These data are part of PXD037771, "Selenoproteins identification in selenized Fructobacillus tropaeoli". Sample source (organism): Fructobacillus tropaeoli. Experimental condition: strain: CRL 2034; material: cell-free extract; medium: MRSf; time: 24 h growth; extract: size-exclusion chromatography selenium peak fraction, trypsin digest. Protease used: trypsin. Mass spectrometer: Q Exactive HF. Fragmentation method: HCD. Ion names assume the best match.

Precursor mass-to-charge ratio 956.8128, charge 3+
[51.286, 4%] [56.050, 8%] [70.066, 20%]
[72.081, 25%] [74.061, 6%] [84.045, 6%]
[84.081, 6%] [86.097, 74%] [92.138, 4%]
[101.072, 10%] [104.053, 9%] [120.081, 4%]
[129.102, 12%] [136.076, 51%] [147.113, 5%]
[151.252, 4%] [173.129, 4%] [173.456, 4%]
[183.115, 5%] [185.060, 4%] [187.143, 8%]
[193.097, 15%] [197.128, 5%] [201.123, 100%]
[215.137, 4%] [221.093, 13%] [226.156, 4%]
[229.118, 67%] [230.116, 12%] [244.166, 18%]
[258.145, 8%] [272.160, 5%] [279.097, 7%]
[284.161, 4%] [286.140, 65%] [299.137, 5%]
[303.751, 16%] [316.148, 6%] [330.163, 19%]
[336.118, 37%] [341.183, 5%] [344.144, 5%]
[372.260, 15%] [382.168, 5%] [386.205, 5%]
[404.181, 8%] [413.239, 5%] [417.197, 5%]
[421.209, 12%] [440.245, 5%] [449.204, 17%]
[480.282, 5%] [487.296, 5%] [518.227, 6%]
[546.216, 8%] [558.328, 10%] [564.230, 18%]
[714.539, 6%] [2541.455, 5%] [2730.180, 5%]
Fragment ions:
201.123 → a2
86.097 → Imm-L/I
229.118 → b2
286.140 → b3
136.076 → Imm-Y
336.118 → internal-GYD
72.081 → Imm-V
70.066 → Imm-P
330.163 → internal-VTE
244.166 → y2
564.230 → b5
449.204 → b4
372.260 → y3
193.097 → internal-GY-CO
221.093 → internal-GY
421.209 → a4
129.102 → y1-H2O
101.072 → Imm-Q
558.328 → y5
104.053 → Imm-M
187.143 → internal-LT-CO
546.216 → b5-H2O
258.145 → a3
279.097 → internal-YD
84.081 → Imm-K-NH3
74.061 → y1++
316.148 → internal-DIS
84.045 → Imm-E-H2O
272.160 → internal-GLT
417.197 → internal-DIST
386.205 → internal-QSGL
341.183 → internal-DKP
147.113 → y1
197.128 → internal-LT-H2O
226.156 → y2-H2O
215.137 → internal-LT
Suggested sequence: DLGYDISTQSGLTVAMTDVTELADKPK, 90%
Taxon: Fructobacillus tropaeoli
Residues the ladder does not order: D1-L2, I6-L22, A23-D24